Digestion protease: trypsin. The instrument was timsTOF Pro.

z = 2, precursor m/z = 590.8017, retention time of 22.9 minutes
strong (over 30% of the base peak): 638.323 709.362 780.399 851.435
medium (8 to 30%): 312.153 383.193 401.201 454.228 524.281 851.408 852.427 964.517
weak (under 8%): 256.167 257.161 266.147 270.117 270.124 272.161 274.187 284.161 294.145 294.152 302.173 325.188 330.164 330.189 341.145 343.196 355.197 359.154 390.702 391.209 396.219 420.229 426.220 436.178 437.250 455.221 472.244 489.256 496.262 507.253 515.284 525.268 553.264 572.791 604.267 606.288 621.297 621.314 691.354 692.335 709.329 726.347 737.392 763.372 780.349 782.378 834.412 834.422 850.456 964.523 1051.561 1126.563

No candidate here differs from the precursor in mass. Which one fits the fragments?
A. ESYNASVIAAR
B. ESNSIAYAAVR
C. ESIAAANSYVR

Select C (ESIAAANSYVR).

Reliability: confident, 99%
Peak labels: internal IAA at 256.167; y2-NH3 at 257.161; internal SIA at 272.161; y2 at 274.187; a3 at 302.173; b3-H2O at 312.153; b3 at 330.164; internal SIAA at 343.196; b4-H2O at 383.193; y7 2+ at 390.702; b4 at 401.201; y8 2+ at 426.220; y3 at 437.250; b5-H2O at 454.228; b5 at 472.244; y4-NH3 at 507.253; y4 at 524.281; b6-H2O at 525.268; y5-NH3 at 621.297; y5 at 638.323; y6-H2O at 691.354; y6-NH3 at 692.335; y6 at 709.362; b8-H2O at 726.347; y7-NH3 at 763.372; y7 at 780.399; y8-NH3 at 834.412; y8 at 851.435; y9 at 964.523; y10 at 1051.561